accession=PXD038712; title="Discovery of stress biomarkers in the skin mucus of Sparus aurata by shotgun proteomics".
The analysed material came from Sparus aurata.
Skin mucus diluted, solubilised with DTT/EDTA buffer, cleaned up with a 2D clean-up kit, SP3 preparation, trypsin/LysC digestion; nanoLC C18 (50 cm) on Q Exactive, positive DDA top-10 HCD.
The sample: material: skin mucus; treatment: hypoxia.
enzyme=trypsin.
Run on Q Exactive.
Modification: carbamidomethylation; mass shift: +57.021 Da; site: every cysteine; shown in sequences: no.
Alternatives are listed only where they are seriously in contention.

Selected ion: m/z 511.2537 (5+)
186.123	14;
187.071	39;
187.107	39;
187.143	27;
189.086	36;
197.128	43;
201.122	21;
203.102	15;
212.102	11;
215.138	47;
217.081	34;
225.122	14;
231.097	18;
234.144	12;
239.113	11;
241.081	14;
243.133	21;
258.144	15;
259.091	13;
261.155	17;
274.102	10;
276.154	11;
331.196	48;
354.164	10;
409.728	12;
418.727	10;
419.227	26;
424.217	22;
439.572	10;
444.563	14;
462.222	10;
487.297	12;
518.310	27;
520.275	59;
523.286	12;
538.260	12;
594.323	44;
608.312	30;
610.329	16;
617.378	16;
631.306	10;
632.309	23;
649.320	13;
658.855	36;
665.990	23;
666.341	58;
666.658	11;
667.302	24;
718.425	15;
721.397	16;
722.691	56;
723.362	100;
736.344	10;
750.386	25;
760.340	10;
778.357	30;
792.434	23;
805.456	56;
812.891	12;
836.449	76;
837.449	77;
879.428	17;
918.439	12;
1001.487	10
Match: GESLGITHEEPAPHRPTSNPNPSK
ID confidence: 0.90
Modifications: none; Chemical formula: C108H170N34O38; Intensity explained: 21%; Bond coverage: 10 of 23; Protein: Cysteine and glycine-rich protein 1 (CSRP1, A0A671WEY6); Location: 84-107; Taxon: Sparus aurata; Precursor neutral mass: 2551.232 Da; Stretches of unproven order: G1-E2, G5-I6, P11-A12, P13-N21, S23-K24
Fragment ions:
234.144 → y2+
331.196 → y3+
666.341 → y12++
444.563 → y12+++
750.386 → y14++
879.428 → y16++
632.309 → y17+++
665.990 → y18+++
722.691 → y20+++
187.071 → b2+
274.102 → b3+
258.144 → SLG internal
Further peaks fit a co-eluting peptide: SVIEAVYNK (2+), giving b2+ 187.107, y2+ 261.155, y3+ 424.217, y4+ 523.286, y5+ 594.323, y6+ 723.362, y7+ 836.449